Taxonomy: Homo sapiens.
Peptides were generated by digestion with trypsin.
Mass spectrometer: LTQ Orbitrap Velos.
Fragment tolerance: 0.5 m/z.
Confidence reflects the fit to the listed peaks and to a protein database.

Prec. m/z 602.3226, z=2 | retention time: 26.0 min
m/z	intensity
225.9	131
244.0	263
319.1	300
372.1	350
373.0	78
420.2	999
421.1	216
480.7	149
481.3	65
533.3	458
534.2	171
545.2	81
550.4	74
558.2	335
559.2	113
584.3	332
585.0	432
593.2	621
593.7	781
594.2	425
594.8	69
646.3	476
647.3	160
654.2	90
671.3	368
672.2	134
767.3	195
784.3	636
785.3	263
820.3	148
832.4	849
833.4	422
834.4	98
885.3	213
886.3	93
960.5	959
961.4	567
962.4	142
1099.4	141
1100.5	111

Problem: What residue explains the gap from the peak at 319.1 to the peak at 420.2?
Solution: Gap 101.1: threonine (T), residue mass 101.0.

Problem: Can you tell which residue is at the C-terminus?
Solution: K = lysine.

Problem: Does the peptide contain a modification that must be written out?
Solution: No.

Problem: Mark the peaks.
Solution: 225.9 is b2-H2O, 244.0 is b2, 319.1 is y3, 372.1 is b3, 373.0 is b3 M+1, 420.2 is y4, 421.1 is y4 M+1, 480.7 is y8 2+, 533.3 is y5, 534.2 is y5 M+1, 545.2 is y9 2+, 558.2 is b4, 559.2 is b4 M+1, 593.2 is precursor-H2O 2+, 646.3 is y6, 647.3 is y6 M+1, 654.2 is b5-NH3, 671.3 is b5, 672.2 is b5 M+1, 767.3 is b6-NH3, 784.3 is b6, 785.3 is b6 M+1, 832.4 is y7, 833.4 is y7 M+1, 885.3 is b7, 886.3 is b7 M+1, 960.5 is y8, 961.4 is y8 M+1

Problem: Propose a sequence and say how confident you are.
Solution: NEQWLLTTAK
Certainty: almost certain